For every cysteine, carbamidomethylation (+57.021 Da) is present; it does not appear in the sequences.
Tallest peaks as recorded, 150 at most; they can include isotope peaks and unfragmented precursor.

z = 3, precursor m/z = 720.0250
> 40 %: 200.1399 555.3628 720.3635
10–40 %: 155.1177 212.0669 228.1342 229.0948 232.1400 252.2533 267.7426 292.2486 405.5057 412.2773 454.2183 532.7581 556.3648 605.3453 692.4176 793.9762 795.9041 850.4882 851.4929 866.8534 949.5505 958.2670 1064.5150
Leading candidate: NINNNTSSSNYVSAHPIIGR (prob. 90%)
Chemical formula: C90H144N30O32; Calculated monoisotopic mass: 2157.0563 Da; Precursor mass error: -1.4 ppm; Intensity explained: 48%; Precursor neutral mass: 2157.053 Da; Order not fixed by the main ion series: N1-I2, N3-Y11, S13-A14, P16-I18, G19-R20
What each peak is:
200.1399,a2
228.1342,b2
229.0948,internal-NN
232.1400,y2
555.3628,y5
556.3648,y5 iso1
692.4176,y6
850.4882,y8
851.4929,y8 iso1
949.5505,y9

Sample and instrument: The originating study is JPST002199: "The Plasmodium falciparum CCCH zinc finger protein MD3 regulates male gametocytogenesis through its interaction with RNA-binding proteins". Recorded for this sample: organism: Plasmodium falciparum. The proteins had been digested by trypsin. MS2 fragmentation method: HCD.